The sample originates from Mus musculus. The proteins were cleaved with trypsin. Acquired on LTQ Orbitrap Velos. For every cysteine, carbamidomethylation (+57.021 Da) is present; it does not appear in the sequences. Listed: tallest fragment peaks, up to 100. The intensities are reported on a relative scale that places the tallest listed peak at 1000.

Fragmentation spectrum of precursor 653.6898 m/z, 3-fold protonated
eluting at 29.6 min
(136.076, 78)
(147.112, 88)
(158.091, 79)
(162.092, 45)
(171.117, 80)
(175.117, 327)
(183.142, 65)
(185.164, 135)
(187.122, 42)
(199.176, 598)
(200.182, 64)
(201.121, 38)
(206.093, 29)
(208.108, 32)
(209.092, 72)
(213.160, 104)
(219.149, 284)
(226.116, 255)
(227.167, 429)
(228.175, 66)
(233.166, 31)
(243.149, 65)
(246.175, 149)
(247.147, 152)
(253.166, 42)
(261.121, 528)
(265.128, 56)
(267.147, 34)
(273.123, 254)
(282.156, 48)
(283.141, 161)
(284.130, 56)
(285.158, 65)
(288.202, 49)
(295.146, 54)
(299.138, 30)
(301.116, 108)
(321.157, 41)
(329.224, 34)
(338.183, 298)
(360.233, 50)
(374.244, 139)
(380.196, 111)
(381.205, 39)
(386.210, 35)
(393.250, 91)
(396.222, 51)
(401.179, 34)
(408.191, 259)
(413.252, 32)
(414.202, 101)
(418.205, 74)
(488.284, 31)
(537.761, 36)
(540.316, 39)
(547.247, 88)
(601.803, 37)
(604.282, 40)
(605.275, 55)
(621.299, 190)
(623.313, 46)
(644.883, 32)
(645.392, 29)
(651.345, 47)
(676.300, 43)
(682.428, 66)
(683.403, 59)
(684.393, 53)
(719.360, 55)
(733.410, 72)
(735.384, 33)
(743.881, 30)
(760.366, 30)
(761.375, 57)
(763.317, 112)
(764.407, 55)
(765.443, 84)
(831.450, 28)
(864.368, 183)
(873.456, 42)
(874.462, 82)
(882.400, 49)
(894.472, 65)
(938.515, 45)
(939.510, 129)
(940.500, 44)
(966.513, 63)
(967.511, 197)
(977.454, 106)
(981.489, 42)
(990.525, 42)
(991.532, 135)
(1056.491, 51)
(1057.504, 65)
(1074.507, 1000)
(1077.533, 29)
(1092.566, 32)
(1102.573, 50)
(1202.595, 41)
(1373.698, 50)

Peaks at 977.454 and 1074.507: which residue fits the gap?
Subtraction gives 97.053, which matches the residue mass of proline (P) (97.053).

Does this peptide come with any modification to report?
No, nothing to report.

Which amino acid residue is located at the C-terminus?
R (arginine).

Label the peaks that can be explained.
175.12 → y1 +R
418.21 → y3 +NE
547.25 → y4 +E
676.30 → y5 +E
763.32 → y6 +S
864.37 → y7 +T
977.45 → y8 +L
1074.51 → y9 +P
537.76 → y9++
1202.60 → y10 +K
601.80 → y10++
743.88 → y13++ +LGN
374.24 → b3 +LIF
158.09 → y1-NH3
401.18 → y3-NH3
1056.49 → y9-H2O
285.16 → internal LGN
413.25 → internal LGNK
1057.50 → y9-H2O iso1

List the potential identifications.
1. LIFVLGNKPLTSEENER (99%)

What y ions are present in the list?
y1, y3, y4, y5, y6, y7, y8, y9, y10 and y13.

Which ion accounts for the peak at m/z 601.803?
m/z 601.803 is labelled y10++, which refers to the last 10 residues (KPLTSEENER), charge 2+.

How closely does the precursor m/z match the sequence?
m/z (calc) = 653.6897; error = +0.1 ppm.

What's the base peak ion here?
m/z 1074.507 is assigned as y9, that is, the last 9 residues (PLTSEENER), charge 1+.